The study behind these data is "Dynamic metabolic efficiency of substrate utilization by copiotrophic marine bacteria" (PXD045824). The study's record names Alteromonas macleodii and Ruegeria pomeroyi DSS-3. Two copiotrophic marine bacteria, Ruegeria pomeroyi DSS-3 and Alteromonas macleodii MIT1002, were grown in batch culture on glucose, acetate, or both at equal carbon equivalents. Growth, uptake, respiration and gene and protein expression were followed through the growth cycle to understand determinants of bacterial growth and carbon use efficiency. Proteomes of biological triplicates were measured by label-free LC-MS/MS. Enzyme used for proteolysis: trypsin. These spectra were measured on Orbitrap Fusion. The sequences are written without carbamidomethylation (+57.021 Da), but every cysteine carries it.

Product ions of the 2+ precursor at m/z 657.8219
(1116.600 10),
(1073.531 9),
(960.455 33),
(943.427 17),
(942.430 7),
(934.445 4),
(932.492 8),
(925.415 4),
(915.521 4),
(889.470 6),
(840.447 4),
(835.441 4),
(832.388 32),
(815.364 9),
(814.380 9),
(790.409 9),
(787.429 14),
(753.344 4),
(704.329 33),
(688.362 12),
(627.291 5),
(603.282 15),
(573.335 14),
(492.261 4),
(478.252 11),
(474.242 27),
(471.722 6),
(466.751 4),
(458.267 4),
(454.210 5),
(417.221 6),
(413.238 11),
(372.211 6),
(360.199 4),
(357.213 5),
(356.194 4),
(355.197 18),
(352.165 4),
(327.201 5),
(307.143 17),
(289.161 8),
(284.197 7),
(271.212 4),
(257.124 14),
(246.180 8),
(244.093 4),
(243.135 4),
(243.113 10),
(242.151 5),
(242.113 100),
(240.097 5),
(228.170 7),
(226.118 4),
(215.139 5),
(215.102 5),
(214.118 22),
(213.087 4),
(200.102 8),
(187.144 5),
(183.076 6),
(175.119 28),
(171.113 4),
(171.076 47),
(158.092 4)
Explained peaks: 175.119 = y1+ +R; 289.161 = y3+ +GG; 360.199 = y4+ +A; 417.221 = y5+ +G; 474.242 = y6+ +G; 603.282 = y7+ +E; 704.329 = y8+ +T; 832.388 = y9+ +Q; 960.455 = y10+ +Q; 1073.531 = y11+ +L; 171.076 = b2+ +[+42.0106]-GA; 242.113 = b3+ +A; 355.197 = b4+ +L; 158.092 = y1-NH3+; 814.380 = y9-H2O+; 815.364 = y9-NH3+; 942.430 = y10-H2O+; 943.427 = y10-NH3+; 471.722 = y10-H2O++; 214.118 = a3+; 327.201 = a4+; 242.151 = internal LQ; 244.093 = internal EGG
Possible identities:
1) [+42.0106]-GAALQQTEGGAGGR | 99%
Molecular formula: C52H87N19O21
Calculated mass: 1313.6324 Da
Error: -2.4 ppm
Matched intensity: 62%
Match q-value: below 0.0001
Neutral mass: 1313.629 Da
Stretches of unproven order: G1-A2
Further peaks fit a co-eluting peptide: AQGVAVNSATLER, 2+, precursor 658.35. Ions: 200.102 = b2+; 257.124 = b3+; 356.194 = b4+; 790.409 = y7+; 889.470 = y8+; 1116.600 = y11+